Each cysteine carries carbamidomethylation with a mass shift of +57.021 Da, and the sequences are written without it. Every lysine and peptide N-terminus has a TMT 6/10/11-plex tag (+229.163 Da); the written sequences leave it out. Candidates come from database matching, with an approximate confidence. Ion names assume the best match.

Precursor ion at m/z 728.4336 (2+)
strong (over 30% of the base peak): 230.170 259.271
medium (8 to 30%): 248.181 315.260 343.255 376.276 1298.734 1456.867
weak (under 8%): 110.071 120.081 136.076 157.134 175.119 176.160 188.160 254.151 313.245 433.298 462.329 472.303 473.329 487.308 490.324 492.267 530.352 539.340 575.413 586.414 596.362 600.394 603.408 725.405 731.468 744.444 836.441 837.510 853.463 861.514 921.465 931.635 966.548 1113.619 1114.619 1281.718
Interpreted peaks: y1 at 376.276 | y2 at 539.340 | y3 at 596.362 | y4 at 725.405 | y5 at 853.463 | y6 at 966.548 | y7 at 1113.619 | b1 at 343.255 | b2 at 490.324 | b3 at 603.408 | b4 at 731.468 | y5-17 at 836.441 | a1 at 315.260 | a2 at 462.329 | a3 at 575.413 | imm. F at 120.081 | imm. Y at 136.076 | whole tag at 230.170
Putative peptide: IFLQEGYK (confidence 99%)
Modified residues: only the fixed ones
Elemental formula: C64[13C]8H112N12[15N]2O17
Calculated mass: 1454.8539 Da
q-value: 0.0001
Source protein: Polyketide synthase PksL (pksL, Q05470)
Taxon: Bacillus subtilis
Observed mass: 1454.853 Da

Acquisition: This one is from Bacillus subtilis PY79. The sample: strain: PY79; material: mature spores; extract: high pH reversed-phase peptide fraction; fraction: 6. The protease used was trypsin. Instrument of acquisition: Orbitrap Fusion.